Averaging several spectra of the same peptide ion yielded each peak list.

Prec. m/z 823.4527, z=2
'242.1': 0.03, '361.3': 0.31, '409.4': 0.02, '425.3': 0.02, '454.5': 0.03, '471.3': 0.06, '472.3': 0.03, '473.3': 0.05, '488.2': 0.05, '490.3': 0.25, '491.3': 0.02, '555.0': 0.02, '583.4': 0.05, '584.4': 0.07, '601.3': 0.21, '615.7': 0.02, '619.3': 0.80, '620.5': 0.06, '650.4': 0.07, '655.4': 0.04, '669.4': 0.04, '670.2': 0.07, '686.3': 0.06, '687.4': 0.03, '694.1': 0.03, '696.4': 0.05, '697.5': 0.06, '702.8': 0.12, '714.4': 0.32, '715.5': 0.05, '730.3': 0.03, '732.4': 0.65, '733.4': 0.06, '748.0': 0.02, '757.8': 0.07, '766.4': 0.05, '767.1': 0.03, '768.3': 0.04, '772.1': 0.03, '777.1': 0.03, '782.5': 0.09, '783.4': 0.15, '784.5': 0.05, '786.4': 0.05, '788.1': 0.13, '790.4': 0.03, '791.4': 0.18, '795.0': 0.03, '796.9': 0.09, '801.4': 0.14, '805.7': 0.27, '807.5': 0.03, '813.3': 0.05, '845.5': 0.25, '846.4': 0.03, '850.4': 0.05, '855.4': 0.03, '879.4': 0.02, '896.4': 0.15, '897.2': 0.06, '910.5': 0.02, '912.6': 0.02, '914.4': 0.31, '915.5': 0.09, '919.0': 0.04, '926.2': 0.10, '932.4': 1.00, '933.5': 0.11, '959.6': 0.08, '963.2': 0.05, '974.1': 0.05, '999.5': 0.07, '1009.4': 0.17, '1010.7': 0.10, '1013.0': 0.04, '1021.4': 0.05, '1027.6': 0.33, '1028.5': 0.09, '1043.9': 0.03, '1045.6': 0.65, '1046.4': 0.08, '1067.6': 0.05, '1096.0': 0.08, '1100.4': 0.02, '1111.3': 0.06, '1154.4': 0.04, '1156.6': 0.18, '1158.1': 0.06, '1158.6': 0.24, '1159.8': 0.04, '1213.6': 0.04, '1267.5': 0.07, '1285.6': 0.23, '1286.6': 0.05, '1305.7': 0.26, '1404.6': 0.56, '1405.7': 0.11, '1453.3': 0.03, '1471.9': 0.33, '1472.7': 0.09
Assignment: IQVM(ox)ILSLIEEWR - high
Bond coverage: 11 of 12
Source protein: Probable ADP-ribosylation factor-binding protein C25H2.16c (SPBC25H2.16c, P87157)
Protein positions: 108-120
Order not fixed by the main ion series: I1-Q2
Fragment annotation: 242.1 = b2, 361.3 = y2, 471.3 = b4-17, 488.2 = b4, 490.3 = y3, 491.3 = y3 M+1, 583.4 = b5-18, 584.4 = b5-17, 601.3 = b5, 619.3 = y4, 696.4 = b6-18, 697.5 = b6-17, 702.8 = y11^2, 714.4 = b6, 715.5 = b6 M+1, 732.4 = y5, 733.4 = y5 M+1, 783.4 = b7-18, 801.4 = b7, 845.5 = y6, 846.4 = y6 M+1, 896.4 = b8-18, 914.4 = b8, 915.5 = b8 M+1, 932.4 = y7, 933.5 = y7 M+1, 1009.4 = b9-18, 1010.7 = b9-17, 1027.6 = b9, 1028.5 = b9 M+1, 1045.6 = y8, 1046.4 = y8 M+1, 1156.6 = b10, 1158.6 = y9, 1285.6 = b11, 1286.6 = b11 M+1, 1305.7 = y10, 1404.6 = y11, 1405.7 = y11 M+1, 1471.9 = b12

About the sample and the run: Organism of origin: Schizosaccharomyces pombe. Fragmentation was done with CID. The fragment scans are low resolution (about ±0.5 m/z).